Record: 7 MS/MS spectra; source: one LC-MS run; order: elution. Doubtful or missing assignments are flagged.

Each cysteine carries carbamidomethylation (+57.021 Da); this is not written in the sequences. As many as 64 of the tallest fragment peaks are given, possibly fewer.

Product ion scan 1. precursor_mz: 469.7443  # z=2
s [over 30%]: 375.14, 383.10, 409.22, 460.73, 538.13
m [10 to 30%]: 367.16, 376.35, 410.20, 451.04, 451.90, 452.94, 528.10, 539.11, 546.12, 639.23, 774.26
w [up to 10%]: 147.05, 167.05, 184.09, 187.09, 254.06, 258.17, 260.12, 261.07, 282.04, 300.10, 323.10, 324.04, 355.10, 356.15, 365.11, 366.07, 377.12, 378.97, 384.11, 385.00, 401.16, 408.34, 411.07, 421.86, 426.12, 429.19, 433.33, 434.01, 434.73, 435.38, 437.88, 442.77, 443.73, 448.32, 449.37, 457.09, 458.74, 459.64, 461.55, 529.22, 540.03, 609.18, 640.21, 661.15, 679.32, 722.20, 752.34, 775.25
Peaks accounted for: 147.05 is y1 +K, 260.12 is y2 +I, 375.14 is y3 +D, 538.13 is y4 +Y, 639.23 is y5 +T, 752.34 is y6 +I, 187.09 is b2 +EG, 300.10 is b3 +I, 401.16 is b4 +T, 679.32 is b6 +YD, 282.04 is b3-H2O, 383.10 is b4-H2O, 546.12 is b5-H2O, 661.15 is b6-H2O, 774.26 is b7-H2O, 460.73 is precursor-H2O²⁺, 384.11 is b4-H2O M+1, 539.11 is y4 M+1, 640.21 is y5 M+1, 775.25 is b7-H2O M+1
Top candidate: EGITYDIK
Certainty: 90%
Bond coverage: 6 of 7
Measured neutral mass: 937.474 Da
Order taken from the database: E1-G2

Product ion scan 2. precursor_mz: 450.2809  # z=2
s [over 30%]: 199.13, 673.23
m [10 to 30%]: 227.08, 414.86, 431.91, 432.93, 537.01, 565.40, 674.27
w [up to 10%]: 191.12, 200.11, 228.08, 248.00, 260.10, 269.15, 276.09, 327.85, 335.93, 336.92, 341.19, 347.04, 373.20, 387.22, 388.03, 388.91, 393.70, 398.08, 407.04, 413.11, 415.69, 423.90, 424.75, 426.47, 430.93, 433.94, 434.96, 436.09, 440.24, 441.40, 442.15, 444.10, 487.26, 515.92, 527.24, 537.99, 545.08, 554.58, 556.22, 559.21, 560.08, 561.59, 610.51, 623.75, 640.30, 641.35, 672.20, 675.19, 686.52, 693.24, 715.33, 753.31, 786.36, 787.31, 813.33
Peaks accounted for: 260.10 is y2 +IK, 559.21 is y5 +DAI, 673.23 is y6 +N, 786.36 is y7 +I, 227.08 is b2 +II, 753.31 is b7, 199.13 is a2, 441.40 is precursor-H2O²⁺, 560.08 is y5 M+1, 674.27 is y6 M+1, 787.31 is y7 M+1
Top candidate: IINDAIIK
Certainty: 95%
Bond coverage: 5 of 7
Measured neutral mass: 898.547 Da
Order taken from the database: D4-I6

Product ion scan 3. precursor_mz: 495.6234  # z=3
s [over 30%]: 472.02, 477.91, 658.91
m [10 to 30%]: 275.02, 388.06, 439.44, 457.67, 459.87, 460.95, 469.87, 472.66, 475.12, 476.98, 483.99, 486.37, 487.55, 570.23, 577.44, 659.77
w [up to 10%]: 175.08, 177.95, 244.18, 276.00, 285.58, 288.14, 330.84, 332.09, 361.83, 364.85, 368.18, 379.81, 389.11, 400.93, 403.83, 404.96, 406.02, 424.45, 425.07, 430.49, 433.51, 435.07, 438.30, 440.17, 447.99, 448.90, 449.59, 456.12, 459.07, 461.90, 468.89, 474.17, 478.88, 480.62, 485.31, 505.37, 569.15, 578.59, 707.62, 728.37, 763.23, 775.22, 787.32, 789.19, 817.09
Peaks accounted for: 175.08 is y1 +R, 288.14 is y2 +I, 570.23 is y5 +PGQ, 505.37 is y9²⁺, 577.44 is y11²⁺ +GS, 658.91 is y12²⁺ +Y, 707.62 is y13²⁺ +P, 472.02 is y13³⁺, 332.09 is b3 +APY, 787.32 is b8
Top candidate: APYGSVIVKPGQIR
Certainty: 65%
Other possibilities: APYGSVLVKPGQIR [30%]
I/L variants: identical fragment masses.
Measured neutral mass: 1483.848 Da

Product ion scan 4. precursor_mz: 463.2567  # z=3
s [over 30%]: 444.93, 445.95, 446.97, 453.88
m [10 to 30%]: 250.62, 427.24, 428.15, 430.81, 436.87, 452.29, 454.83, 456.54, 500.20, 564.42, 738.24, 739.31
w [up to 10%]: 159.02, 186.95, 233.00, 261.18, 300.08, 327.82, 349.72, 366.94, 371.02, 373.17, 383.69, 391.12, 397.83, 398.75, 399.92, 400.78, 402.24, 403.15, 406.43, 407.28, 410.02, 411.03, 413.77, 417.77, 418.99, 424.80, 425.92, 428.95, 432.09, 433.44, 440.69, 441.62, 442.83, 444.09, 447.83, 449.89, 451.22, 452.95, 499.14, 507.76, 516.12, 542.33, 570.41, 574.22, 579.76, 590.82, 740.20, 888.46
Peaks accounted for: 500.20 is y4, 250.62 is y4²⁺, 507.76 is y9²⁺, 564.42 is y10²⁺ +I, 261.18 is b2 +FI, 888.46 is b8, 444.93 is b8²⁺
Top candidate: FIIDKDGVPVER
Certainty: 85%
Bond coverage: 3 of 11
Measured neutral mass: 1386.748 Da
Order taken from the database: F1-I2, D4-V8, P9-R12

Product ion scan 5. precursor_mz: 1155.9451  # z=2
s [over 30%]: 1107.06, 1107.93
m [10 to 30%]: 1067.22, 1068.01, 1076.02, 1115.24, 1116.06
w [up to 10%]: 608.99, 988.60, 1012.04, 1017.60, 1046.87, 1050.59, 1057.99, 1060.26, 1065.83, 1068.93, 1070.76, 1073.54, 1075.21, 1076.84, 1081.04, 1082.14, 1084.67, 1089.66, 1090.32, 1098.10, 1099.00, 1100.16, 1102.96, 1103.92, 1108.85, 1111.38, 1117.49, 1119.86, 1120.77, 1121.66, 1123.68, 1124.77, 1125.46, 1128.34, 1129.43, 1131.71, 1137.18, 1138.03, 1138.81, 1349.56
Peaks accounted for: none
Top candidate: no reliable match
Measured neutral mass: 2309.876 Da

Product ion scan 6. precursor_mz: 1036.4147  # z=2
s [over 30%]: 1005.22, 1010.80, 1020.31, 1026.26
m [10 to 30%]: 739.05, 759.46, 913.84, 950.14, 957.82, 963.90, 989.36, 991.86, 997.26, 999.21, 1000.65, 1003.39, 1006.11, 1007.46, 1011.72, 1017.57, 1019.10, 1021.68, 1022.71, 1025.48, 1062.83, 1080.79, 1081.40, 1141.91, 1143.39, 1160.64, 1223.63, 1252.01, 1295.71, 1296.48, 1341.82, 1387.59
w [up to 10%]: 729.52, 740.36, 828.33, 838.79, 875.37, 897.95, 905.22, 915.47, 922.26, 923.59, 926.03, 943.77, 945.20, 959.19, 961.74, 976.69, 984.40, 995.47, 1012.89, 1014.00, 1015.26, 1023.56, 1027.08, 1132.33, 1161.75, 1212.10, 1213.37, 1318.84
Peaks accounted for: none
Top candidate: no reliable match
Measured neutral mass: 2070.815 Da

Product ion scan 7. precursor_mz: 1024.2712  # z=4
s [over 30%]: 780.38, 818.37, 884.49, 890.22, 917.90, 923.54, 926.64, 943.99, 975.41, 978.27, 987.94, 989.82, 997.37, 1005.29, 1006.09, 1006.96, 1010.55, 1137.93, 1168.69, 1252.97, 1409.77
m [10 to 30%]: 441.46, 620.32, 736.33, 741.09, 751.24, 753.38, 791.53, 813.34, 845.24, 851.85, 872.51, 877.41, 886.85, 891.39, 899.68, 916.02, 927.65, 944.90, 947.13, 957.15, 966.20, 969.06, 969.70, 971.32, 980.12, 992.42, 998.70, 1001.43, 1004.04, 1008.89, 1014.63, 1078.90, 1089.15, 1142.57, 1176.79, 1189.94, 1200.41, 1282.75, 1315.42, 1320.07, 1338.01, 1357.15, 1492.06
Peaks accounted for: none
Top candidate: unidentified
Measured neutral mass: 4093.056 Da

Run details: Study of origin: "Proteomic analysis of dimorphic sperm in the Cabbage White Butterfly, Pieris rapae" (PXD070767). In terms of species, the sample is from Pieris rapae rapae. Sperm from ejaculatory duct separated by panning in PBS with protease inhibitor, pelleted; tryptic peptides on 50 cm PepMap C18, 240 min gradient, Orbitrap Fusion Lumos DDA positive mode, CID MS2; label-free quantification in Proteome Discoverer 2.4. The proteins underwent trypsin digestion. Acquisition: CID on Orbitrap Fusion Lumos. MS2 resolution: low (0.5 m/z tolerance).